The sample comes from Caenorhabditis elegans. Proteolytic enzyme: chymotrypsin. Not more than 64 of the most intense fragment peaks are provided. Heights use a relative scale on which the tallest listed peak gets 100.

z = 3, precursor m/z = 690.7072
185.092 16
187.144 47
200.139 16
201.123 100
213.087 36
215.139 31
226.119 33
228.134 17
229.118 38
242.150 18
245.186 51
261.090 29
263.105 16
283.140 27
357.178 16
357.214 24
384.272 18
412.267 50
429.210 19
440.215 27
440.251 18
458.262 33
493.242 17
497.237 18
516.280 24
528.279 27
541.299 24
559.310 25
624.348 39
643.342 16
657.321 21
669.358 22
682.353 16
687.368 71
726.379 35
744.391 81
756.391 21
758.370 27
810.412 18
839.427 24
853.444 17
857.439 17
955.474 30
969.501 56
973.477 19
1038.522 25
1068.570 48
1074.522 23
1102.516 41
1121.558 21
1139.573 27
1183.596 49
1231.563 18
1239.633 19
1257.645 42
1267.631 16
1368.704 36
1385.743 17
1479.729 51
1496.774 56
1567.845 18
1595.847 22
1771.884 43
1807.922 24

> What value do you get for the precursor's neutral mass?
Mass (neutral) 2069.100 Da, computed as (m/z − 1.00728) × 3.

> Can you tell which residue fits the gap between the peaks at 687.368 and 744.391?
The residue mass of glycine (G) is 57.021, which matches the gap of 57.023.

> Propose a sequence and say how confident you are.
DLKTTQGPQVDGKQVETIL
Confidence in the match: 0.99
Could also be: none

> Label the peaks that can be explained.
m/z 201.12: a2
m/z 744.39: b7
m/z 687.37: b6
m/z 1496.77: b14
m/z 969.50: b9
m/z 245.19: y2
m/z 1183.60: b11
m/z 1068.57: b10
m/z 187.14: internal TI-CO
m/z 229.12: b2
m/z 1368.70: b13
m/z 726.38: b7-H2O
m/z 458.26: b4
m/z 226.12: internal PQ
m/z 215.14: internal TI
m/z 440.22: internal PQVD
m/z 283.14: internal QGP
m/z 559.31: b5
m/z 541.30: b5-H2O
m/z 357.21: b3
m/z 1807.92: b17-H2O
m/z 669.36: b6-H2O
m/z 1595.85: b15
m/z 429.21: internal DGKQ
m/z 440.25: b4-H2O
m/z 1567.85: a15
m/z 497.24: internal PQVDG
m/z 228.13: internal QV
m/z 200.14: internal QV-CO
m/z 357.18: internal QVE

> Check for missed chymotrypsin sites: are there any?
The chain stayed uncut after L2, which makes 1.

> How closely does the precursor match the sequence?
The m/z should be 690.7074 in theory, so the error is -0.3 ppm.

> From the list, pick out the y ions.
y2.

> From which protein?
Aldehyde dehydrogenase domain-containing protein (alh-1, Q20780), residues 346 to 364.